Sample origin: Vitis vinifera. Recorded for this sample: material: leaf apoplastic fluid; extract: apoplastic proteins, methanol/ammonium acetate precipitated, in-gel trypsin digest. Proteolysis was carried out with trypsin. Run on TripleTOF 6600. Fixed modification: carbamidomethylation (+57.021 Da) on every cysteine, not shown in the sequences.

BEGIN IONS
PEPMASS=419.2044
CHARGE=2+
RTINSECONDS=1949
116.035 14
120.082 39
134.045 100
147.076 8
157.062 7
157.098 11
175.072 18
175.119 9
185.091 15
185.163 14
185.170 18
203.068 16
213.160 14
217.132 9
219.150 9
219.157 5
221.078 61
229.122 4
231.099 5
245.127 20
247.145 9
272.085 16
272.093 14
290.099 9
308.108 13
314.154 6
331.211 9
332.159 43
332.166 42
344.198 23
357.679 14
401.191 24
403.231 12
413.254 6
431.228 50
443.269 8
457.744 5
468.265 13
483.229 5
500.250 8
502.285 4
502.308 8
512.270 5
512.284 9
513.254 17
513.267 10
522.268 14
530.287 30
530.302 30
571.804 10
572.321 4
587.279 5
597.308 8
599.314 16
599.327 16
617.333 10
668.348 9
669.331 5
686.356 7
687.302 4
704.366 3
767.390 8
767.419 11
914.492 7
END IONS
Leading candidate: SPFVVSSD - 0.99
PTMs: none | Explained intensity: 60% | Bonds covered: 6 of 7 | Order taken from the database: S1-P2
Marked peaks: y1 at 134.045; y2 at 221.078; y3 at 308.108; b2 at 185.091; b3 at 332.159; b4 at 431.228; b5 at 530.302; b6 at 617.333; b7 at 704.366; y1-H2O at 116.035; y2-H2O at 203.068; y3-H2O at 290.099; b3-H2O at 314.154; b5-H2O at 512.284; b6-H2O at 599.314; b7-H2O at 686.356; a2 at 157.098; a4 at 403.231; a5 at 502.308; int. SS-CO at 147.076; int. SS-H2O at 157.062; int. SS at 175.072; int. PF-CO at 217.132; int. FV-CO at 219.150; int. PF at 245.127; int. FV at 247.145; int. PFV at 344.198; int. PFVV at 443.269; immonium F at 120.082